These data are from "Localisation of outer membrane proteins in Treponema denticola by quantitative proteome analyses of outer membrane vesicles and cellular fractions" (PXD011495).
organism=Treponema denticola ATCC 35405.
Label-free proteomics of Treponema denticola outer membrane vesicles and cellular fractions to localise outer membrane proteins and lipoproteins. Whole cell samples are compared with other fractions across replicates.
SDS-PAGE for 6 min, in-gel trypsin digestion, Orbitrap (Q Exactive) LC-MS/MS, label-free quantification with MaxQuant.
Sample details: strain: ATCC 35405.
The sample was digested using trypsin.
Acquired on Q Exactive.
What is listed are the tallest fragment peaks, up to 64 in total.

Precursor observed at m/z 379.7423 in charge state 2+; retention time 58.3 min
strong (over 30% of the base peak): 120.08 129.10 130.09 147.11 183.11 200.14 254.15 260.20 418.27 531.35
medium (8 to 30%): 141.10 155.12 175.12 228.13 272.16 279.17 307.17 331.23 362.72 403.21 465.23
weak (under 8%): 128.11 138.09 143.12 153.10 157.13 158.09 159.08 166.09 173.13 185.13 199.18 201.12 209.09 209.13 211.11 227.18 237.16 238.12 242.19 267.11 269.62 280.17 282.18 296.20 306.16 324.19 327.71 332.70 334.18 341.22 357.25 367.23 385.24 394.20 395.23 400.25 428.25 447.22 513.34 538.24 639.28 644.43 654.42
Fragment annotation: y1-18 129.10 | y1-17 130.09 | y1 147.11 | int. AL-28 157.13 | int. SA 159.08 | int. AL 185.13 | int. LL-28 199.18 | a2 200.14 | y4-17^2 201.12 | b2-17 211.11 | int. LL 227.18 | b2 228.13 | y2-18 242.19 | int. LSA-18 254.15 | y2 260.20 | int. LSA 272.16 | b3-17 324.19 | y3 331.23 | b3 341.22 | int. LLSA 385.24 | y4-18 400.25 | y4 418.27 | b4 428.25 | y5-18 513.34 | y5 531.35 | y6 644.43
Putative peptide: NLLSALK 0.99
Mods: none | Theoretical neutral mass: 757.4698 Da | Intensity explained: 61% | Backbone bonds with an ion: 6 of 6 | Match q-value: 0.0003 | Organism: Treponema denticola